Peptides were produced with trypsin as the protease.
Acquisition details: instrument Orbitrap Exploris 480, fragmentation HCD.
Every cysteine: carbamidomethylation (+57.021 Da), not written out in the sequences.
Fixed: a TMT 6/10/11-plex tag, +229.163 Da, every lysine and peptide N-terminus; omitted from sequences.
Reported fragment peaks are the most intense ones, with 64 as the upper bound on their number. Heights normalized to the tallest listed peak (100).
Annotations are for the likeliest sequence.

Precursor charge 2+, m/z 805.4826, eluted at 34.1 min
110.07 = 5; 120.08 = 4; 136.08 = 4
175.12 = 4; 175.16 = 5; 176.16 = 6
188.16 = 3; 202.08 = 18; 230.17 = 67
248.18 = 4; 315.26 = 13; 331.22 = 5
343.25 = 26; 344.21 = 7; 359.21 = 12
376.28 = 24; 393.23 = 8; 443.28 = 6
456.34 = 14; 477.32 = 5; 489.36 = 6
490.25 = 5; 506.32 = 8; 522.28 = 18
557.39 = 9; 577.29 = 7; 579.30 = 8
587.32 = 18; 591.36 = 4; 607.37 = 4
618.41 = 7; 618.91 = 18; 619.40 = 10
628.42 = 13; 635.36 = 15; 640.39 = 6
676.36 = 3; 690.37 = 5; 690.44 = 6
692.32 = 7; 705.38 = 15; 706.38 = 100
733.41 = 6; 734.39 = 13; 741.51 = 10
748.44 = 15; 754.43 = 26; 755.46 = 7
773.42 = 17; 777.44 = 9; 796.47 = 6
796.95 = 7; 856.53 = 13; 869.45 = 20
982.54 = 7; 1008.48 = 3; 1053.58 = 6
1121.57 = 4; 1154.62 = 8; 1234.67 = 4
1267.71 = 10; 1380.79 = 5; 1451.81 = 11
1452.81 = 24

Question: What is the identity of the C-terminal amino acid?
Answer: Lysine, symbol K.

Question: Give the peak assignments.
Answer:
y1: 376.28
y2: 477.32
y3: 640.39
y4: 754.43
y5: 869.45
y6: 982.54
y7: 1053.58
y8: 1154.62
y9: 1267.71
b1: 343.25
b2: 456.34
b4: 628.42
b5: 741.51
b6: 856.53
a1: 315.26
immonium Y: 136.08
tag ion: 230.17

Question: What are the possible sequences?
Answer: IITALN[Deamidated]NYTK
P(correct): 99%
Lower-ranked matches: none found

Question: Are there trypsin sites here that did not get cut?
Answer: None.